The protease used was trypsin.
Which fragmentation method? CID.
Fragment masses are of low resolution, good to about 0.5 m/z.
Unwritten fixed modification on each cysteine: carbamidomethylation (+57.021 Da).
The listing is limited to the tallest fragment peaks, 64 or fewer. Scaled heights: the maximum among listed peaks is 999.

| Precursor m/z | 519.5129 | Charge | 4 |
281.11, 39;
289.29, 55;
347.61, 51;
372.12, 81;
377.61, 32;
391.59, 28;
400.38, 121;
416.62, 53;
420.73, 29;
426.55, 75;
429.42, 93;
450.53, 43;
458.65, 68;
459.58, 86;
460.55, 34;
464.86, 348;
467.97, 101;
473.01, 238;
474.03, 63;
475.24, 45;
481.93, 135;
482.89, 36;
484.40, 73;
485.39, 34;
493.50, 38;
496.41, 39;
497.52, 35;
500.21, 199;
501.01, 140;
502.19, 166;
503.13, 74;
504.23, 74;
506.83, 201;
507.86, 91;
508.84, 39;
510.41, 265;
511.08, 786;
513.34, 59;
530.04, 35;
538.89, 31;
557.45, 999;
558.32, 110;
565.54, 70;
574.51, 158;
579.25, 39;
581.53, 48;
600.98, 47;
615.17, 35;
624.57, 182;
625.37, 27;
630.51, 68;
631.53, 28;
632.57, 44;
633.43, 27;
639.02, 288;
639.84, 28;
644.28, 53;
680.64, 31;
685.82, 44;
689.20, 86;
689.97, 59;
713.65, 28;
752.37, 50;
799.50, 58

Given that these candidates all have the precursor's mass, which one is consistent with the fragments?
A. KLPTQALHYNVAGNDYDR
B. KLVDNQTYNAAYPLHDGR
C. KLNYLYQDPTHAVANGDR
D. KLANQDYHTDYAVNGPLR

Candidate B. For the b and y ions, the match counts are 6 for A, 19 for B, 6 for C and 6 for D.

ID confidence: 0.99
Fragment assignments: y10^3 (372.12) | b7^2 (400.38) | y7^2 (429.42) | y8^2 (464.86) | b8^2 (481.93) | y9^2 (500.21) | y10^2 (557.45) | b10^2 (574.51) | y11^2 (639.02) | y12^2 (689.20) | b7 (799.50)